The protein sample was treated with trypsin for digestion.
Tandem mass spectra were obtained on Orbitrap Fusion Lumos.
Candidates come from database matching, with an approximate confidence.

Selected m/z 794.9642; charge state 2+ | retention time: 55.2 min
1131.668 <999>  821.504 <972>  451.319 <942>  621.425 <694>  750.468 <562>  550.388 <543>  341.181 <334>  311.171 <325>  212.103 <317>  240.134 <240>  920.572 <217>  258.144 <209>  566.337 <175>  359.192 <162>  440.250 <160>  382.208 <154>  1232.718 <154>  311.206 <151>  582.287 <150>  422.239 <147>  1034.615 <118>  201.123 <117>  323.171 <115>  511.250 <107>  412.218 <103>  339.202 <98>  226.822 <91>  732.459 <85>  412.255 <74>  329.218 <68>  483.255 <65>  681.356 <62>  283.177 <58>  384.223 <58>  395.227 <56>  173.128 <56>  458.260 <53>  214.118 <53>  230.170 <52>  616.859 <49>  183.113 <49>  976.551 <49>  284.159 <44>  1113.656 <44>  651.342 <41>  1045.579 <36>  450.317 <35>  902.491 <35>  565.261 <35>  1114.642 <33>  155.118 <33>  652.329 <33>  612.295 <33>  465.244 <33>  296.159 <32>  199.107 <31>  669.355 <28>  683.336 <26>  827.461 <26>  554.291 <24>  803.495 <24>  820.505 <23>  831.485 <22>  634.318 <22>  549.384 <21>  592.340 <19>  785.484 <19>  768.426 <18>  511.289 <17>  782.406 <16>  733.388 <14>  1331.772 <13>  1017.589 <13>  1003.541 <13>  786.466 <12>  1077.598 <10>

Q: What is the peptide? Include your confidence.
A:
1) VGTVTPNVAEAVK[TMTpro] [confident, 98%]

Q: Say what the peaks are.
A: y_8 1131.668, y_5 821.504, y_1 451.319, y_3 621.425, y_4 750.468, y_2 550.388, internal PNV 311.171, internal PN 212.103, b_3-H2O 240.134, y_6 920.572, b_3 258.144, y_8++ 566.337, internal GTVT 359.192, b_5-H2O 440.250, internal PNVA 382.208, y_9 1232.718, internal PNVAEA 582.287, y_7 1034.615, internal TV 201.123, internal PNVAE 511.250, internal VTPN 412.218, b_4-H2O 339.202, y_4-H2O 732.459, internal TV-CO 173.128, b_5 458.260, internal NV 214.118, y_9++ 616.859, internal TV-H2O 183.113, y_8-H2O 1113.656, b_7-H2O 651.342, y_8-NH3 1114.642, b_7-NH3 652.329, internal TP 199.107, b_7 669.355, y_5-H2O 803.495, b_8 768.426, y_10 1331.772, y_7-NH3 1017.589

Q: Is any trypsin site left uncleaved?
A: Zero missed sites.

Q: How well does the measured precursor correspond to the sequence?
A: The m/z calculates to 794.9651, so the error is -1.1 ppm.